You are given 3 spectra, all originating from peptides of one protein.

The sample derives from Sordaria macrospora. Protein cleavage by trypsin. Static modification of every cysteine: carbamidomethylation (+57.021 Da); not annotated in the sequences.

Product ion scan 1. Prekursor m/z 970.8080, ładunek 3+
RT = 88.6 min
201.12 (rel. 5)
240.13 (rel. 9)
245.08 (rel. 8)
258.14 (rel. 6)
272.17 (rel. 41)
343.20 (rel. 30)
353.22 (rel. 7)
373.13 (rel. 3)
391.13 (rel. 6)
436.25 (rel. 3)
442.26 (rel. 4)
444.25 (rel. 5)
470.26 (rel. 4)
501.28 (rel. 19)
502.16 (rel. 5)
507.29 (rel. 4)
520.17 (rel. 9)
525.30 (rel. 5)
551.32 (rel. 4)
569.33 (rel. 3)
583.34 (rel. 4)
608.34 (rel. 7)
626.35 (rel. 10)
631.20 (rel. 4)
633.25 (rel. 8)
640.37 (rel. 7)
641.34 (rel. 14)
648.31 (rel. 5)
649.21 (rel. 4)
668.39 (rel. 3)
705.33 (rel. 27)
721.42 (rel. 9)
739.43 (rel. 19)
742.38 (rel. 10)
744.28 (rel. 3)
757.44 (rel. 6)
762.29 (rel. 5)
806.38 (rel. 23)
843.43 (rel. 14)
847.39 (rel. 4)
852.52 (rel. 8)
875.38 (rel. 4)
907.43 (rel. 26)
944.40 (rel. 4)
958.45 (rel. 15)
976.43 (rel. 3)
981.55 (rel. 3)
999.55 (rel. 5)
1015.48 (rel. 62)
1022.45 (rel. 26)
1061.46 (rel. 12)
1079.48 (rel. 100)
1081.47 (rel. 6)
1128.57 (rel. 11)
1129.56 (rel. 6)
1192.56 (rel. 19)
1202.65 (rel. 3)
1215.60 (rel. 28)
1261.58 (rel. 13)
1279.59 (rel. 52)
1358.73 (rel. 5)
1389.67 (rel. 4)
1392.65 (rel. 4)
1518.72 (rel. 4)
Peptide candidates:
* VASIATTLLEM[Oxidation]GADEISLGDTTGM[Oxidation]GTAPR 0.99
What each peak is:
b3-18 240.13
int DE 245.08
b3 258.14
y2 272.17
y3 343.20
b4-18 353.22
int GADE 373.13
int M[Oxidation]GAD 391.13
b5 442.26
y4 444.25
y5 501.28
b6-18 525.30
b7-18 626.35
y7-64 641.34
y6 648.31
y7 705.33
b8-18 739.43
y8-64 742.38
b8 757.44
y8 806.38
y9-64 843.43
b9-18 852.52
y9 907.43
y10-64 958.45
b10-18 981.55
b10 999.55
y11-64 1015.48
y10 1022.45
y11-18 1061.46
y11 1079.48
y12 1192.56
y13-64 1215.60
y13-18 1261.58
y13 1279.59
b14 1389.67
b15 1518.72

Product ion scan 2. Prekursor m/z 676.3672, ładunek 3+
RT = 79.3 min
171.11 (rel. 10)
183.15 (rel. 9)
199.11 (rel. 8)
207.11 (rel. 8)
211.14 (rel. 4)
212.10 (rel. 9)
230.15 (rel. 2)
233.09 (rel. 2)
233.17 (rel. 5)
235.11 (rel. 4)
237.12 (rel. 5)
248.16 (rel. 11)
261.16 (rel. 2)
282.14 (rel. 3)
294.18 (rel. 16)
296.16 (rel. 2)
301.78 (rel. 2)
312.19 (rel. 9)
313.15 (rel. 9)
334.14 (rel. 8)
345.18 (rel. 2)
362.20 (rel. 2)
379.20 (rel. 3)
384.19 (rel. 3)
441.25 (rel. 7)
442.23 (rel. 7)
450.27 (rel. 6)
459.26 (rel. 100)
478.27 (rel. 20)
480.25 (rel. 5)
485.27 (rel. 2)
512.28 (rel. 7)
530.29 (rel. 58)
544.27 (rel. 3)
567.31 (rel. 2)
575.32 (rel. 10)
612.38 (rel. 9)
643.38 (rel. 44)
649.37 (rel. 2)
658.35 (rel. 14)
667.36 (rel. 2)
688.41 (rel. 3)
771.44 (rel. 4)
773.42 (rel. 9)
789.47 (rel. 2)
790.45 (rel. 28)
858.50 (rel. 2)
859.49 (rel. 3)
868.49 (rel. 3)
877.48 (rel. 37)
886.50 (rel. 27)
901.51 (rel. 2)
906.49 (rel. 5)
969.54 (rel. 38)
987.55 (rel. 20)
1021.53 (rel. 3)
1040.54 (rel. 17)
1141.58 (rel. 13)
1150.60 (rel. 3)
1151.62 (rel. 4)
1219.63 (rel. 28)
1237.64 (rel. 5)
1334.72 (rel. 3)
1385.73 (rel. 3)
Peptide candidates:
* TPPPSPVPLTYSFLAPNTK 0.99
What each peak is:
a2 171.11
int PL-28 183.15
b2 199.11
int SF-28 207.11
int PL 211.14
int PN 212.10
y2-18 230.15
int FL-28 233.17
int SF 235.11
y2 248.16
int FL 261.16
int PPS 282.14
int PVP 294.18
b3 296.16
int PLT 312.19
int PNT 313.15
y3-17 345.18
y3 362.20
int PPPS 379.20
y4-18 441.25
y4-17 442.23
y4 459.26
int PPSPV 478.27
b5 480.25
y5-18 512.28
y5 530.29
int PPPSPV 575.32
y6 643.38
b7-18 658.35
y12-18^2+ 667.36
b8 773.42
y7 790.45
b9-18 868.49
y8 877.48
b9 886.50
y17-17^2+ 906.49
b10-18 969.54
b10 987.55
y9 1040.54
y10 1141.58
b11 1150.60
b12-18 1219.63
b12 1237.64

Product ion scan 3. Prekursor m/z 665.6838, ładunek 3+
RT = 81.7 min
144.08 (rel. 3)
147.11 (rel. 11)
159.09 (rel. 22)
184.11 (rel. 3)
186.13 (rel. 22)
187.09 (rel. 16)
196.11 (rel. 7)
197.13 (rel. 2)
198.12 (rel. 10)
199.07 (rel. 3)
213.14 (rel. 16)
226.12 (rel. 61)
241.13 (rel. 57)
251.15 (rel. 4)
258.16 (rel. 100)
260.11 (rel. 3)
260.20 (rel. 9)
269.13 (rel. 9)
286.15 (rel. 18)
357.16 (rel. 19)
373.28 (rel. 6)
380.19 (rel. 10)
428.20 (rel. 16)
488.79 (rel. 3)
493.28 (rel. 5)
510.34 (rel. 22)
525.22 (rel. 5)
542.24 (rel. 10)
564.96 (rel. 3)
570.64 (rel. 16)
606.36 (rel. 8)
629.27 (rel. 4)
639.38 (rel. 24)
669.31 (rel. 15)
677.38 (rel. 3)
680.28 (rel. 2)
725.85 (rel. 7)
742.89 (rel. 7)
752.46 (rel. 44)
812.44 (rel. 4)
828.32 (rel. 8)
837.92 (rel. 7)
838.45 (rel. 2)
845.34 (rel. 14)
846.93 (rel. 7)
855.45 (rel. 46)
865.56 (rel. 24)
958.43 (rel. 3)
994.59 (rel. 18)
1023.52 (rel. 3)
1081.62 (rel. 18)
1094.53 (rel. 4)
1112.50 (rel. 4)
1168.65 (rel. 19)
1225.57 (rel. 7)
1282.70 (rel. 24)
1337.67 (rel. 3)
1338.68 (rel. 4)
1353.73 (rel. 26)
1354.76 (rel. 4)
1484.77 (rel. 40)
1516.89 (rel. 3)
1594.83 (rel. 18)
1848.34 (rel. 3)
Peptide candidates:
* WVPQMANSSEILEHLLK 0.99
What each peak is:
y1 147.11
imm(W) 159.09
int PQ-28 198.12
int PQ 226.12
int HL 251.15
a2 258.16
int QM 260.11
y2 260.20
b2 286.15
int PQM 357.16
y3 373.28
int LEH 380.19
int PQMA 428.20
y8-18^2+ 488.79
int ILEH 493.28
y4 510.34
int PQMAN 542.24
y15^3+ 570.64
int PQMANS 629.27
y5 639.38
y12^2+ 677.38
y13^2+ 742.89
y6 752.46
y15-17^2+ 846.93
y15^2+ 855.45
y7 865.56
y8 994.59
y9 1081.62
y10 1168.65
b11-18 1225.57
y11 1282.70
y12 1353.73
y13 1484.77
y14-18 1594.83

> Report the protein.
hydroxymethylglutaryl-CoA lyase (SMACR_04155, A0A8S8ZMD5).

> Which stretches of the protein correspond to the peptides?
WVPQMANSSEILEHLLK (118-134), TPPPSPVPLTYSFLAPNTK (135-153), VASIATTLLEMGADEISLGDTTGMGTAPR (253-281).

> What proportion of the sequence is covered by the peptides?
The peptides include 65 of the 411 residues of the protein (16%).